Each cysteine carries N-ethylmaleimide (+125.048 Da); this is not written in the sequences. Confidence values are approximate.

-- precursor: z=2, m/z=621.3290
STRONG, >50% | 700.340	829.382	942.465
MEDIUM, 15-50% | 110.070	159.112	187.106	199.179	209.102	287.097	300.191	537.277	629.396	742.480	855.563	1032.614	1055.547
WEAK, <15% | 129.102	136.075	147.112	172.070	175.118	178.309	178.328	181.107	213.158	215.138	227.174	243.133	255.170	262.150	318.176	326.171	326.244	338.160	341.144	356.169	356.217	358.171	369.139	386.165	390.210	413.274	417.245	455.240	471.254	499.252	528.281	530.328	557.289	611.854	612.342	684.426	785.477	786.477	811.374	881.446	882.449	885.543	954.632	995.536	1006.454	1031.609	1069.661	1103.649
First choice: SVLLEYFQSR, 0.99
Modified residues: none | Chemical formula: C57H88N14O17 | Monoisotopic mass: 1240.6452 Da | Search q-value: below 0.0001 | Neutral mass: 1240.643 Da | Order not shown by the fragments: S1-V2
Ion assignments:
| m/z | ion |
|---|---|
| 136.08 | immonium Y |
| 159.11 | a_2 |
| 175.12 | y_1 |
| 187.11 | b_2 |
| 199.18 | int. LL-CO |
| 213.16 | int. VL |
| 215.14 | int. LE-CO |
| 227.17 | int. LL |
| 243.13 | int. LE |
| 262.15 | y_2 |
| 300.19 | b_3 |
| 326.24 | int. VLL |
| 356.22 | int. LLE |
| 390.21 | y_3 |
| 413.27 | b_4 |
| 528.28 | y_8^2 |
| 537.28 | y_4 |
| 700.34 | y_5 |
| 811.37 | y_6-H2O |
| 829.38 | y_6 |
| 942.47 | y_7 |
| 1055.55 | y_8 |

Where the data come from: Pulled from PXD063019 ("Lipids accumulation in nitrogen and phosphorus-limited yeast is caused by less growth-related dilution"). Species listed for the study: Yarrowia lipolytica and Rhodotorula toruloides. Conditions of this sample: strain: IFO0880; material: cells; method: label-free data-dependent acquisition, Orbitrap Fusion Lumos. Enzyme used for proteolysis: trypsin. Fragmentation technique: HCD.